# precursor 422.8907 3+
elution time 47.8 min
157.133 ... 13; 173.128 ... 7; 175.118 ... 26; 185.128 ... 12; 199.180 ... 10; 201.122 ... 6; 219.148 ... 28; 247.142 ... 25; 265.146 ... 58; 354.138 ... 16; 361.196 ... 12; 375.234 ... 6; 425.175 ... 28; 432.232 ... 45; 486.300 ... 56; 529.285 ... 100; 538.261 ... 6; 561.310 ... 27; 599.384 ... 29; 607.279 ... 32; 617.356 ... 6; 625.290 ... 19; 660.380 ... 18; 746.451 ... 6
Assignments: 175.118 y1 +R; 361.196 y2 +W; 432.232 y3 +A; 529.285 y4 +P; 265.146 y4++; 354.138 b3 +DTH; 425.175 b4 +A; 538.261 b5 +L; 625.290 b6 +S; 607.279 b6-H2O; 157.133 internal AL-CO; 173.128 internal LS-CO; 185.128 internal AL; 201.122 internal LS
Matches: {"DTHALSLPAWR": 0.99}
Molecular formula: C57H87N17O16 | Matched intensity: 64% | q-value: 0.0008 | Observed mass: 1265.650 Da

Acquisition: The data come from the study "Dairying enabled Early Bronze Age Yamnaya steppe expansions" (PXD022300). Ancient dental calculus from individuals of the western Eurasian steppe, from the Eneolithic to the Late Bronze Age, was analysed by shotgun palaeoproteomics. The aim was to detect dietary milk proteins and their animal source, and to test whether dairying began at the start of the Early Bronze Age. Each run is one individual's calculus extract. Recorded for this sample: organism: Homo sapiens; material: dental calculus (ancient). Protein digestion was performed with trypsin. These spectra were measured on Q Exactive HF.